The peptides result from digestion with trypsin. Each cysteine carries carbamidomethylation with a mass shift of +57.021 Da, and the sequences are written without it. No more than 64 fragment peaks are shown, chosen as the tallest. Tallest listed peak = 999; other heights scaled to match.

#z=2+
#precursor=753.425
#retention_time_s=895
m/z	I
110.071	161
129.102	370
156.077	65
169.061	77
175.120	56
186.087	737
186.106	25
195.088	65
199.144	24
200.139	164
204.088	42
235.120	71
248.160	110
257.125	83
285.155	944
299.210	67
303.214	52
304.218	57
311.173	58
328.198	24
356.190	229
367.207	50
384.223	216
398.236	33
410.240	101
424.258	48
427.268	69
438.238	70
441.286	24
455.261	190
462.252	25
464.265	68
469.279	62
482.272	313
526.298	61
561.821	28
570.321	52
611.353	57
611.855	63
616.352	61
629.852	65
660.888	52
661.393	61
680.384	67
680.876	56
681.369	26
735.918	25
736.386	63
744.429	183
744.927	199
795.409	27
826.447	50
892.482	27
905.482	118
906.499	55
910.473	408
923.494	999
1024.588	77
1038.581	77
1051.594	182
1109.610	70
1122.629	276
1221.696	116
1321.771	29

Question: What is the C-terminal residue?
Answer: The residue is lysine (K).

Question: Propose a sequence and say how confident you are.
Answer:
- GQVVAKPGSVTPHTK (prob. 0.99)

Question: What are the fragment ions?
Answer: 110.071: imm. H | 129.102: y1-18 | 169.061: b2-17 | 186.087: b2 | 199.144: internal VV | 200.139: internal AK | 235.120: internal PH | 248.160: y2 | 285.155: b3 | 299.210: internal VAK | 367.207: y3-18 | 384.223: b4 | 427.268: a5 | 438.238: b5-17 | 455.261: b5 | 462.252: y9^2+ | 464.265: y4-18 | 482.272: y4 | 526.298: y10^2+ | 561.821: y11^2+ | 611.353: y12^2+ | 611.855: y12^2+ iso1 | 629.852: b13^2+ | 660.888: y13^2+ | 661.393: y13^2+ iso1 | 680.384: b14^2+ | 744.429: precursor-18^2+ | 744.927: precursor-18^2+ iso1 | 826.447: y8 | 905.482: y9-18 | 906.499: b10-17 | 923.494: y9 | 1024.588: b11 | 1051.594: y10 | 1122.629: y11 | 1221.696: y12

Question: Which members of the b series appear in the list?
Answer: b2, b3, b4, b5, b11, b13 and b14.

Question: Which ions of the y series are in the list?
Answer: y2, y4, y8, y9, y10, y11, y12 and y13.

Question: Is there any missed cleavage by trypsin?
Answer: Zero.